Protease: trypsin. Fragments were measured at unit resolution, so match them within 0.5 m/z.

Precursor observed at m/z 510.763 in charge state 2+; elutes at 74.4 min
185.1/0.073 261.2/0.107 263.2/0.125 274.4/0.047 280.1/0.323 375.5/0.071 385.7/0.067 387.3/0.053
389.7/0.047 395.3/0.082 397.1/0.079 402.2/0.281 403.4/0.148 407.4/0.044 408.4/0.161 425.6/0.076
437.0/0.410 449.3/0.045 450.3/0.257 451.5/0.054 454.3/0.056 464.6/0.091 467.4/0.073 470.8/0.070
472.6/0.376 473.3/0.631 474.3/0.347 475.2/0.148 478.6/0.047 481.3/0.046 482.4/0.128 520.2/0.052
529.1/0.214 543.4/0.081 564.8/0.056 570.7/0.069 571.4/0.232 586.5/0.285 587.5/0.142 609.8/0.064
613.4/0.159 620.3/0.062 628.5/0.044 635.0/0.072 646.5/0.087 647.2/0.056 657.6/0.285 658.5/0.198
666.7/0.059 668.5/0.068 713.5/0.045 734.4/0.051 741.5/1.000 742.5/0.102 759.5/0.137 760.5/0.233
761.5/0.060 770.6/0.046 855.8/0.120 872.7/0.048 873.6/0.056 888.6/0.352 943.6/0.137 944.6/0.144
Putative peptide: LFFYGLFN
Chance of being right: 99%
Runners-up: nothing close
PTMs: none
Molecular formula: C54H69N9O11
Explained intensity: 35%
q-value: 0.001
Neutral mass: 1019.511 Da
Residues whose order the peaks leave open: L1-F2
Ion assignments: b2 (261.2); y2-17 (263.2); y2 (280.1); b3 (408.4); y4 (450.3); y4 isotope (451.5); a4 (543.4); b4 (571.4); y5 (613.4); b5 (628.5); b6 (741.5); b6 isotope (742.5); y6 (760.5); y6 isotope (761.5); b7 (888.6)